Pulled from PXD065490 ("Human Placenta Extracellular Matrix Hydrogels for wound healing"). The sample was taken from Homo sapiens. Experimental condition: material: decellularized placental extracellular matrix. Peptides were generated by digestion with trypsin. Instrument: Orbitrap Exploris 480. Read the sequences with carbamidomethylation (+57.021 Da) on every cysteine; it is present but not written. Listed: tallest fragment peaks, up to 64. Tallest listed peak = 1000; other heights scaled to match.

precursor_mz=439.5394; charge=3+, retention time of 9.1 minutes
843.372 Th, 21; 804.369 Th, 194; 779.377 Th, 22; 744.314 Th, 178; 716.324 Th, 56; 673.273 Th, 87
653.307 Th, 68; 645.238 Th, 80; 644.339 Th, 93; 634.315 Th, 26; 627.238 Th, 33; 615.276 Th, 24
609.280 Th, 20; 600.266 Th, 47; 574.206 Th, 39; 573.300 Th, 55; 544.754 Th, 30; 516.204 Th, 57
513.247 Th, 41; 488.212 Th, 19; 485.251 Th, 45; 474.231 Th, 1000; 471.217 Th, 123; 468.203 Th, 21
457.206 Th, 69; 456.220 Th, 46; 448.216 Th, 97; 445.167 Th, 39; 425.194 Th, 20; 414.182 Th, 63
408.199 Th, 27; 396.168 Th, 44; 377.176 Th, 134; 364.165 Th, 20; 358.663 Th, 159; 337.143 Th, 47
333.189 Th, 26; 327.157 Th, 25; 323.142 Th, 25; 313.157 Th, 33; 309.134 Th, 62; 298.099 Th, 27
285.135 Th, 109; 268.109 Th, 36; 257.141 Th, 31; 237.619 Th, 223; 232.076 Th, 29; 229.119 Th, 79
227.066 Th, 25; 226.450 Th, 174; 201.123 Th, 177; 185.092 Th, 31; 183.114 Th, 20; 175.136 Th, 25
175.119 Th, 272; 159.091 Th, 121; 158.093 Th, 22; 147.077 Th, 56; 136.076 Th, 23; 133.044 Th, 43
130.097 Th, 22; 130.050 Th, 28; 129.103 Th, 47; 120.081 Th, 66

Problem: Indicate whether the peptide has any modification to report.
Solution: None.

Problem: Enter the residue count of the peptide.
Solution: Peptide length = 11 residues.

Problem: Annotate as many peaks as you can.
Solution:
y1+: 175.12
y3+: 377.18
y4+: 474.23
y4++: 237.62
y5+: 573.30
y6+: 644.34
y7+: 804.37
y8++: 471.22
y9++: 544.75
y10++: 609.28
b2+: 229.12
b4+: 513.25
b5+: 673.27
b5++: 337.14
b6+: 744.31
b7+: 843.37
y1-NH3+: 158.09
y4-H2O+: 456.22
y4-NH3+: 457.21
y10-H2O++: 600.27
a2+: 201.12
a4+: 485.25
a6+: 716.32
int PS: 185.09
int CA: 232.08
int FH-CO: 257.14
int FH: 285.14
int HC: 298.10
int FHC: 445.17
int HCAV: 468.20
int FHCA: 516.20
int EFHC: 574.21
immonium F: 120.08
immonium C(cam): 133.04

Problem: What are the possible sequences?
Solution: VEFHCAVPSDR - 99%